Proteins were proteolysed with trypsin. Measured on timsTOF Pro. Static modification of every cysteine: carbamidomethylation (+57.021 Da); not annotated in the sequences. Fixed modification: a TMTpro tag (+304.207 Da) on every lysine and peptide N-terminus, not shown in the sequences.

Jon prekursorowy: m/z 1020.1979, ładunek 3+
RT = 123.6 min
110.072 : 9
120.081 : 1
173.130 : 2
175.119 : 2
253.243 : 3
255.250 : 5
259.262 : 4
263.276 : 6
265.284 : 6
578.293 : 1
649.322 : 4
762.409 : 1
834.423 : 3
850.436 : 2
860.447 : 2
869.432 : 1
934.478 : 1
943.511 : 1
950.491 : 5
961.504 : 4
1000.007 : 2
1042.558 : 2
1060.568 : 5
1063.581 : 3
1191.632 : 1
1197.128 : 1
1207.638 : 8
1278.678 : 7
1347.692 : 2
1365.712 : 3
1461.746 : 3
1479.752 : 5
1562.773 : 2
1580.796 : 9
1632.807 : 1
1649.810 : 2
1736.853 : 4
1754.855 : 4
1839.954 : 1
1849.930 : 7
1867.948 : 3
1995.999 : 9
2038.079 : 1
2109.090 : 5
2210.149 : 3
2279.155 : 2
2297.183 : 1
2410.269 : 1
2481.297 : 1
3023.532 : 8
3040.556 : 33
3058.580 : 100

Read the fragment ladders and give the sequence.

With m/z 1020.1979 and charge 3+, the precursor has a neutral mass of 3057.572 Da.

The y ladder begins at 19.018 (water plus a proton) and is read from the C-terminus:
y1 175.119: +156.101 = R
y? 578.293: +403.174 = a gap (residues unknown)
y? 649.322: +71.029 = A
y? 762.409: +113.087 = L/I
y? 950.491: +188.082 = perhaps S + T (order unknown)
y? 1063.581: +113.090 = L/I
y? 1191.632: +128.051 = Q
Spacing between the final y ion and MH+: 1866.95 = a gap (residues unknown)

Stepping through the b ions from the N-terminus, beginning from a proton (1.007):
b? 860.447: +859.440 = a gap (residues unknown)
b? 961.504: +101.057 = T
b? 1060.568: +99.064 = V
b? 1207.638: +147.070 = F
b? 1278.678: +71.040 = A
b? 1365.712: +87.034 = S
b? 1479.752: +114.040 = N
b? 1580.796: +101.044 = T
b? 1754.855: +174.059 = perhaps S + S
b? 1867.948: +113.093 = L/I
b? 1995.999: +128.051 = Q
b? 2109.090: +113.091 = L/I
b? 2210.149: +101.059 = T
b? 2297.183: +87.034 = S
b? 2410.269: +113.086 = L/I
b? 2481.297: +71.028 = A

These steps get as far as <859.440>TVFASNT<174.059>LQLTSLA<403.174>R, leaving the gaps open. Any L could be I.

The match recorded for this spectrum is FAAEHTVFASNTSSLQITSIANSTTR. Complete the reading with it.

Gap 859.440 -> [TMTpro]-FAAEH (859.451)
Gap 174.059 -> SS (174.064)
Gap 403.174 -> NSTT (403.170)
Calculated mass 3057.569 Da; observed 3057.572 Da.

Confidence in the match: confident
Assignments:
m/z 175.119: y1+
m/z 578.293: y5+
m/z 649.322: y6+
m/z 762.409: y7+
m/z 950.491: y9+
m/z 1063.581: y10+
m/z 1191.632: y11+
m/z 1000.007: y19++
m/z 860.447: b5+
m/z 961.504: b6+
m/z 1060.568: b7+
m/z 1207.638: b8+
m/z 1278.678: b9+
m/z 1365.712: b10+
m/z 1479.752: b11+
m/z 1580.796: b12+
m/z 834.423: b13++
m/z 1754.855: b14+
m/z 1867.948: b15+
m/z 934.478: b15++
m/z 1995.999: b16+
m/z 2109.090: b17+
m/z 2210.149: b18+
m/z 2297.183: b19+
m/z 2410.269: b20+
m/z 2481.297: b21+
m/z 1042.558: b7-H2O+
m/z 1347.692: b10-H2O+
m/z 1461.746: b11-H2O+
m/z 1562.773: b12-H2O+
m/z 1649.810: b13-H2O+
m/z 1736.853: b14-H2O+
m/z 869.432: b14-NH3++
m/z 1849.930: b15-H2O+
m/z 2279.155: b19-H2O+
m/z 1197.128: b20-NH3++
m/z 1839.954: a15+
m/z 3058.580: precursor+
m/z 110.072: immonium H
m/z 120.081: immonium F